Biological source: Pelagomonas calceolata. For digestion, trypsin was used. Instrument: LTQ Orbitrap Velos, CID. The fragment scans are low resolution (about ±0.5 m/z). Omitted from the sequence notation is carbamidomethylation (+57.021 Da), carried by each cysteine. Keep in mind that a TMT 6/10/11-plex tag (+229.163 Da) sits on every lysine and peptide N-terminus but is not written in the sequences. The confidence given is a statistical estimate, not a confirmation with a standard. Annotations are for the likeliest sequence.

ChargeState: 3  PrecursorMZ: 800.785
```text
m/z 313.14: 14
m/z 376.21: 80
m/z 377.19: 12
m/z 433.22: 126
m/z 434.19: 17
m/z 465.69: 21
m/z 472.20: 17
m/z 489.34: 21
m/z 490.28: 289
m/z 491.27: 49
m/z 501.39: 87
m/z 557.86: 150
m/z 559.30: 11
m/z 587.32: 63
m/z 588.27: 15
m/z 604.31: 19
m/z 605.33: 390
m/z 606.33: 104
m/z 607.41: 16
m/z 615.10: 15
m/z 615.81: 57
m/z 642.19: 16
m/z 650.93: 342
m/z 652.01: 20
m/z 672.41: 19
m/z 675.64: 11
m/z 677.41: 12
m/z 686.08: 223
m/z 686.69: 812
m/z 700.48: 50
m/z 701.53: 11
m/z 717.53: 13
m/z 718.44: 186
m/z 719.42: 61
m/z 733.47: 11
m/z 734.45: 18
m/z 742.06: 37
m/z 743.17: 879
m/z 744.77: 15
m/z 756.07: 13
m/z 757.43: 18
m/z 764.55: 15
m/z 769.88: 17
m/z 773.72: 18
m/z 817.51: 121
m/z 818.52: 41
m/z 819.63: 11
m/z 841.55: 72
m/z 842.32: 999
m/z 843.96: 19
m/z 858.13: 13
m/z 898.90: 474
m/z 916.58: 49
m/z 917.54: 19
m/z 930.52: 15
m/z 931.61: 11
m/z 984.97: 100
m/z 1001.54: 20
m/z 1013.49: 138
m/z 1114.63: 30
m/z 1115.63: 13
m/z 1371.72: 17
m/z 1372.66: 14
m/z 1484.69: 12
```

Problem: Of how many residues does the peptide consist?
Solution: Residues: 20.

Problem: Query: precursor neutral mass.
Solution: 2399.333 Da = 3 × (m/z − 1.00728).

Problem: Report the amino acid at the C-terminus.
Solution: K = lysine.

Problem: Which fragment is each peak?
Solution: y1 at 376.21, y2 at 433.22, y3 at 490.28, y4 at 605.33, y5 at 718.44, y6 at 817.51, y7 at 916.58, b7++ at 465.69, b8++ at 501.39, b9 at 1114.63, b9++ at 557.86, b10++ at 615.81, b11++ at 650.93, b12 at 1371.72, b12++ at 686.69, b13++ at 743.17, b15++ at 842.32, b16++ at 898.90, b18++ at 984.97, b19++ at 1013.49, y4-H2O at 587.32, y1 13C at 377.19, y2 13C at 434.19, y3 13C at 491.27, y4-H2O 13C at 588.27, y4 13C at 606.33, y5 13C at 719.42, y6 13C at 818.52, y7 13C at 917.54, b9 13C at 1115.63, b12 13C at 1372.66

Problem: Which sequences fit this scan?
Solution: TAQAAEEAIDAALVVLDGGK [99%]

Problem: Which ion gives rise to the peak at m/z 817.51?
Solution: For m/z 817.51, the assignment is y6: the last 6 residues (VLDGGK), charge 1+.

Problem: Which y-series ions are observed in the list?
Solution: y1, y2, y3, y4, y5, y6 and y7.

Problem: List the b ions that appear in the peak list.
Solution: b7, b8, b9, b10, b11, b12, b13, b15, b16, b18 and b19.